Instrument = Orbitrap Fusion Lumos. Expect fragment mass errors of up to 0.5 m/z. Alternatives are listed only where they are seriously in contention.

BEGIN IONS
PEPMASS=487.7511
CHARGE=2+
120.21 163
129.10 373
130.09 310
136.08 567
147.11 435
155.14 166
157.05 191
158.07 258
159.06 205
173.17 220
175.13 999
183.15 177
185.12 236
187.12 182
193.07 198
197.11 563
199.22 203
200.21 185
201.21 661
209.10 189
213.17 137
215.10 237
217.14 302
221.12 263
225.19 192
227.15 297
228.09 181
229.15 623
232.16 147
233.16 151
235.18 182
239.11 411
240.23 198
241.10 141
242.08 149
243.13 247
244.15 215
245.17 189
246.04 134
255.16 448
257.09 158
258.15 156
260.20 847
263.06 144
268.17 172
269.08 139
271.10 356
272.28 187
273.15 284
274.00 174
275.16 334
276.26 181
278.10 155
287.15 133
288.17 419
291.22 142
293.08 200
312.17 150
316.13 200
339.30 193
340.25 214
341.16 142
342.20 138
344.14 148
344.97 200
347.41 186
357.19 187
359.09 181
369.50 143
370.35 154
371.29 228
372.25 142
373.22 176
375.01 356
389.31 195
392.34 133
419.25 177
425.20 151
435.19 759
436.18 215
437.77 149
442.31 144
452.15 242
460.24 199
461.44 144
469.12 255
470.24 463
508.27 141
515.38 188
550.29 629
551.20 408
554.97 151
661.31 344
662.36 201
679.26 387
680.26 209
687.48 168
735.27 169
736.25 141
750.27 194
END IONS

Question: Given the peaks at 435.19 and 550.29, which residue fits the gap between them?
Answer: The interval measures 115.10 and matches aspartate (D), residue mass 115.03.

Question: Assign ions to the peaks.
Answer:
mz,ion
175.13,y1
288.17,y2
435.19,y3
550.29,y4
679.26,y5
750.27,y6
225.19,b2
425.20,b4
157.05,y1-H2O
158.07,y1-NH3
278.10,b3-H2O
197.11,a2
268.17,a3
436.18,y3 M+1
680.26,y5 M+1

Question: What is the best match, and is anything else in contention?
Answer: [Ammonia-loss]-QLAEDFLR
Conf.: confident, 99%